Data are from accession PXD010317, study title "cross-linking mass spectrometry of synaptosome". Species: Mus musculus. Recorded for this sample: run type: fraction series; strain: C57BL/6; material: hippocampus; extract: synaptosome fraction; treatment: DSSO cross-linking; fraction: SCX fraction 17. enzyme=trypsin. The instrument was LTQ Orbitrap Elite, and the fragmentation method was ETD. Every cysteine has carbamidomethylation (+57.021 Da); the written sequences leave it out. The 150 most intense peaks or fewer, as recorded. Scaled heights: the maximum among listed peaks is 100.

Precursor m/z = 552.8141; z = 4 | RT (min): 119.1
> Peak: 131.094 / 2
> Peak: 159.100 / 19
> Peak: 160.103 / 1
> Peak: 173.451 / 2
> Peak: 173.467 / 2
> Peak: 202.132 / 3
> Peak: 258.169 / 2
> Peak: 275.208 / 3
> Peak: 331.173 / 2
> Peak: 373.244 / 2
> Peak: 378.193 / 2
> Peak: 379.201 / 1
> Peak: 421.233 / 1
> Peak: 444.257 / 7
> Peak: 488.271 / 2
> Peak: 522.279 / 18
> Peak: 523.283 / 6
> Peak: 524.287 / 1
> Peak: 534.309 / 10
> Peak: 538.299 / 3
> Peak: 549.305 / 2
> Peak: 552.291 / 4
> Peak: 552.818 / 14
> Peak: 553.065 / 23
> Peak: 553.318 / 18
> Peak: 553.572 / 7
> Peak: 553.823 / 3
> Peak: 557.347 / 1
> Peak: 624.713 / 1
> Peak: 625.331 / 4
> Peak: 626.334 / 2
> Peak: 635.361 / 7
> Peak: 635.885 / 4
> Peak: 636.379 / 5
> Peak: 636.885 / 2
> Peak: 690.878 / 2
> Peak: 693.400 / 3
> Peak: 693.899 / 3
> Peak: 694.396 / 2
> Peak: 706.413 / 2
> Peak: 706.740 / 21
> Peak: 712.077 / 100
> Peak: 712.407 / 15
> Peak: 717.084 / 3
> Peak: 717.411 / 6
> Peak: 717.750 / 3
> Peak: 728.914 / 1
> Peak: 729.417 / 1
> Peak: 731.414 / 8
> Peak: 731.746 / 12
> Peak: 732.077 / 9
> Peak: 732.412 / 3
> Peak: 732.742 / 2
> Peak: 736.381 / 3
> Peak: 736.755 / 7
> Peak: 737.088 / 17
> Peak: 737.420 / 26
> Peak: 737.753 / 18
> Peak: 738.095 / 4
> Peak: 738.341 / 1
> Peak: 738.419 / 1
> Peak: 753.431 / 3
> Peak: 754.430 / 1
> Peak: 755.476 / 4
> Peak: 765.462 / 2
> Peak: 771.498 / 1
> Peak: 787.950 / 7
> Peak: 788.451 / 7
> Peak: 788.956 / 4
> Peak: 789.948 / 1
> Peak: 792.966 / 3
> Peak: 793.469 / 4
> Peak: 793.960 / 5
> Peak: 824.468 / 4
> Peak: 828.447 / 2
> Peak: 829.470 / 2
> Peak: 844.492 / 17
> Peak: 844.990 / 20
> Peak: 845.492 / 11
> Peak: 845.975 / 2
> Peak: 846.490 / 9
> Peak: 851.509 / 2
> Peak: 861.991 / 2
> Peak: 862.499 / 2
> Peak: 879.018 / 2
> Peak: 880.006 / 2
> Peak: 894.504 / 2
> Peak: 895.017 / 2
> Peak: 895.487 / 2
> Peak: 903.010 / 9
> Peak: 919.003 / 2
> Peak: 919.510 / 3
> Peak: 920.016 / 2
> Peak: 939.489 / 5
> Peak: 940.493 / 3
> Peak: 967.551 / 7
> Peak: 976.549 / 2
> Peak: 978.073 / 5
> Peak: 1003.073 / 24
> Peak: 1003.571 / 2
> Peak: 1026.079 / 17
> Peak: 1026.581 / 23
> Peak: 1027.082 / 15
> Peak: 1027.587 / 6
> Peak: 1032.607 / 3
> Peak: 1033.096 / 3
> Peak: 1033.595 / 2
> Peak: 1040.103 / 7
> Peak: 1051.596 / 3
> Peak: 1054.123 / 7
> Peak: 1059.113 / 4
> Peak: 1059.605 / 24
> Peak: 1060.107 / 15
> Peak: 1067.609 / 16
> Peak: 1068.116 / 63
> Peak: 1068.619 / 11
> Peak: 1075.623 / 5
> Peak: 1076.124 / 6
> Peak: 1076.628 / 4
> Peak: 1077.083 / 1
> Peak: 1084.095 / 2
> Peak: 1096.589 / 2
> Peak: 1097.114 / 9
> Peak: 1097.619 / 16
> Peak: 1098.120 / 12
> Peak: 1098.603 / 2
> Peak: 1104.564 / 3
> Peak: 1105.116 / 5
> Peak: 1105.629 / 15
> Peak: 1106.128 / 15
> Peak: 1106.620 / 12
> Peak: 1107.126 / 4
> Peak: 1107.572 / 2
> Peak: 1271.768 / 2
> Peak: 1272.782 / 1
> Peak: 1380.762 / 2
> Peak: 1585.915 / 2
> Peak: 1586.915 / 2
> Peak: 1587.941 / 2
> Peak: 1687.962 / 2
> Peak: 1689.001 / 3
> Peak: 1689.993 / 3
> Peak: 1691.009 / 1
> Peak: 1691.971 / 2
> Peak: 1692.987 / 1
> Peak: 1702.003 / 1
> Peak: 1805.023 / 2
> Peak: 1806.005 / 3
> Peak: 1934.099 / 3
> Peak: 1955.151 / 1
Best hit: ELIDHKADLAVAPLAITYVR - 0.99
Mods: none
Chemical formula: C101H166N26O29
Calculated mass: 2207.2314 Da
Precursor mass error: -1.9 ppm
Explained intensity: 37%
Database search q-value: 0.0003
Protein's organism: Mus musculus
Neutral mass: 2207.227 Da
Interpreted peaks:
* 159.100 = z1
* 160.103 = z1 iso1
* 258.169 = z2
* 373.244 = c3
* 421.233 = z3
* 488.271 = c4
* 522.279 = z4
* 523.283 = z4 iso1
* 524.287 = z4 iso2
* 538.299 = y4
* 552.818 = prec 4+
* 553.065 = prec 4+ iso1
* 553.318 = prec 4+ iso2
* 553.572 = prec 4+ iso3
* 625.331 = c5
* 626.334 = c5 iso1
* 635.361 = z5
* 635.885 = z12 2+
* 693.400 = z13 2+
* 693.899 = z13 2+ iso1
* 694.396 = z13 2+ iso2
* 736.755 = prec 3+
* 737.088 = prec 3+ iso1
* 737.420 = prec 3+ iso2
* 737.753 = prec 3+ iso3
* 753.431 = c6
* 754.430 = c6 iso1
* 787.950 = c15 2+
* 788.451 = c15 2+ iso1
* 788.956 = c15 2+ iso2
* 792.966 = z15 2+
* 793.469 = z15 2+ iso1
* 824.468 = c7
* 844.492 = c16 2+
* 844.990 = c16 2+ iso1
* 845.492 = c16 2+ iso2
* 895.017 = c17 2+
* 919.003 = z17 2+
* 919.510 = z17 2+ iso1
* 920.016 = z17 2+ iso2
* 939.489 = c8
* 940.493 = c8 iso1
* 976.549 = c18 2+
* 1026.079 = c19 2+
* 1026.581 = c19 2+ iso1
* 1027.082 = c19 2+ iso2
* 1027.587 = c19 2+ iso3
* 1271.768 = z12+H
* 1272.782 = z12+H iso1
* 1687.962 = c16